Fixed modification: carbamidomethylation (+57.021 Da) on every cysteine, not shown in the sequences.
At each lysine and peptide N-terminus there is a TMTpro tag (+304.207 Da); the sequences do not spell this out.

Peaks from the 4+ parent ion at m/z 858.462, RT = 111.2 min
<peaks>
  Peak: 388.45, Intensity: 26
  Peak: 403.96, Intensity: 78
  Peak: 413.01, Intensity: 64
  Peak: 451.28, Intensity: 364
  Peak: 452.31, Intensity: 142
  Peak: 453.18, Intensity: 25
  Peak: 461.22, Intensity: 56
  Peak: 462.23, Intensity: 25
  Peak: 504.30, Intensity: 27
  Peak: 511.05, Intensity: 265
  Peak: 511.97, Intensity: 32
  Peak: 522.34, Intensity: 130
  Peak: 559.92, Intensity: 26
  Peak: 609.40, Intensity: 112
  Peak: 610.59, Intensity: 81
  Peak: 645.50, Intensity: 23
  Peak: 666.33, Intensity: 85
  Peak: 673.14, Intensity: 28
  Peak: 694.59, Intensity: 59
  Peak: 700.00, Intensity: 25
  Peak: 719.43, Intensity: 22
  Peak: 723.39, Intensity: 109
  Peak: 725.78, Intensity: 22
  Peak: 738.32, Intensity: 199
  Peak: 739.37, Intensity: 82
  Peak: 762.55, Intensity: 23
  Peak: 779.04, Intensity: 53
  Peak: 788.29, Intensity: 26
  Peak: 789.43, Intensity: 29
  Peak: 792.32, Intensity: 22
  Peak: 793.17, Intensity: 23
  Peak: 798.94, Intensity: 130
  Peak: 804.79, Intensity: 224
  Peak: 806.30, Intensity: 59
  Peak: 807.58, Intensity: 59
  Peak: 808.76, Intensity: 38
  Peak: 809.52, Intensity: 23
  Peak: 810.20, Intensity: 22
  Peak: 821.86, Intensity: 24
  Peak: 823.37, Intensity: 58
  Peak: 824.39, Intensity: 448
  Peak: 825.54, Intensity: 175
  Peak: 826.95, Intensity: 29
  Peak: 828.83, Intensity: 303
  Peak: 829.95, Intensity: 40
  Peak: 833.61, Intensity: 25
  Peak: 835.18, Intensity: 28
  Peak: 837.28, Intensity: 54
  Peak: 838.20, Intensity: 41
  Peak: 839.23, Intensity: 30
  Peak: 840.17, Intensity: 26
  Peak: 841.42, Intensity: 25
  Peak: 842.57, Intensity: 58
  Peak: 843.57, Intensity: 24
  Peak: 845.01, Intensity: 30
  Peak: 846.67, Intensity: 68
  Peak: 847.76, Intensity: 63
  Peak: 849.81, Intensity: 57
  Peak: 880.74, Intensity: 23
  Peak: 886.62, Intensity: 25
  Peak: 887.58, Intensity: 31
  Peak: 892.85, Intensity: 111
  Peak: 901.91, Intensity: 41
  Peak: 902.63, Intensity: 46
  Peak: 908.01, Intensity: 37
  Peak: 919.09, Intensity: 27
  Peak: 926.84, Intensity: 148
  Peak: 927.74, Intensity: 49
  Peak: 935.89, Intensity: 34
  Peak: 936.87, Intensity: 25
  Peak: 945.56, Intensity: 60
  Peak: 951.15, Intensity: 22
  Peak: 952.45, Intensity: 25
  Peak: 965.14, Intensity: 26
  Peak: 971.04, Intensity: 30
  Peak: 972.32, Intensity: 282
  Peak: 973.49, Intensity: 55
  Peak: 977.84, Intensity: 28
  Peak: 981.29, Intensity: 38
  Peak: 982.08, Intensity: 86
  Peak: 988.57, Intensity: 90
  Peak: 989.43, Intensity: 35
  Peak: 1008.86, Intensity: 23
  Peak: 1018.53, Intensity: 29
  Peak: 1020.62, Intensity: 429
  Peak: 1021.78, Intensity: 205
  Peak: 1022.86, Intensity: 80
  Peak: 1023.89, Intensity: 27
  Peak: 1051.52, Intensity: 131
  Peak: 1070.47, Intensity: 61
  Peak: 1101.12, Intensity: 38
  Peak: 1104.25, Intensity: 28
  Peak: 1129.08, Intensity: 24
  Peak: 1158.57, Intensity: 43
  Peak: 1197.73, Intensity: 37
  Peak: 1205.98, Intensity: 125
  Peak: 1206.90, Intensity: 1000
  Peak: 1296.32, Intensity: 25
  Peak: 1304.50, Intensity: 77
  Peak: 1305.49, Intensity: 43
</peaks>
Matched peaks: 451.28 [y1]; 452.31 [y1 13C]; 511.05 [b7++]; 522.34 [y2]; 609.40 [y3]; 723.39 [b4]; 738.32 [y4]; 739.37 [y4 13C]; 824.39 [b5]; 825.54 [b5 13C]; 1020.62 [b7]; 1021.78 [b7 13C]; 1051.52 [y17++]; 1129.08 [y19++]; 1205.98 [y21++]
Proposed sequence: ASFITPVPGGVGPM[+15.9949]TVAMLMQSTVESAK
Reliability: weak
Alternative assignments: ASFITPVPGGVGPMTVAM[+15.9949]LMQSTVESAK, very weak; ASFITPVPGGVGPMTVAMLM[+15.9949]QSTVESAK, very weak
Organism: Homo sapiens
Observed mass: 3429.819 Da

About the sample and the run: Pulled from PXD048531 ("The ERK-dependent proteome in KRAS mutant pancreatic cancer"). Species sampled: Homo sapiens. Sample details: material: cultured cells; health: pancreatic ductal adenocarcinoma (KRAS mutant); extract: total peptides (global proteome); multiplexed conditions: SCH772984 1 uM vs vehicle (DMSO), 1 h and 24 h; fraction: 8. Digested with trypsin. Peptides were fragmented with CID and the spectra were recorded on Orbitrap Fusion Lumos. Low-resolution MS/MS; allow 0.5 m/z on fragment masses.